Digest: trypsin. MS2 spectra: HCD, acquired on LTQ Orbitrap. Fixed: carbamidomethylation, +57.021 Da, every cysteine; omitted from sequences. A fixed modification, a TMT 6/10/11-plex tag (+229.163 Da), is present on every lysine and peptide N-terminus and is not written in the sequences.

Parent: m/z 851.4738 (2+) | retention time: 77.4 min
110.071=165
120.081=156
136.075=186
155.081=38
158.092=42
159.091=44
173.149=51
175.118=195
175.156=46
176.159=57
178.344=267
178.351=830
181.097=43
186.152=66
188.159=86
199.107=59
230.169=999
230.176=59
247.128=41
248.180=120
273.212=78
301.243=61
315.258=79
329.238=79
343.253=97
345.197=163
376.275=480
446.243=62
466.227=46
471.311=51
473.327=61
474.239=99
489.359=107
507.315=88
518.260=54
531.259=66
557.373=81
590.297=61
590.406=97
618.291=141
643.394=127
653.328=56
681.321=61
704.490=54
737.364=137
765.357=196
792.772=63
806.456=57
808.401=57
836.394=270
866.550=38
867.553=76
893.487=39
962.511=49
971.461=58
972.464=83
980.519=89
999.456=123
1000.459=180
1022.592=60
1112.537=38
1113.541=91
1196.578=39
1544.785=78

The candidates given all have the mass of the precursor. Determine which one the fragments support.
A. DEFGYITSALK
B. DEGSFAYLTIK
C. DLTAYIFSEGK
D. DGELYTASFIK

Option B: DEGSFAYLTIK. b and y ions matched to peaks: 4 for A, 12 for B, 2 for C and 4 for D.

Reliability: 0.99
Explained peaks: 376.28 is y1 | 489.36 is y2 | 590.41 is y3 | 866.55 is y5 | 345.20 is b1 | 474.24 is b2 | 531.26 is b3 | 618.29 is b4 | 765.36 is b5 | 836.39 is b6 | 999.46 is b7 | 1112.54 is b8 | 446.24 is a2 | 590.30 is a4 | 737.36 is a5 | 808.40 is a6 | 971.46 is a7 | 120.08 is imm F | 136.08 is imm Y | 230.17 is whole tag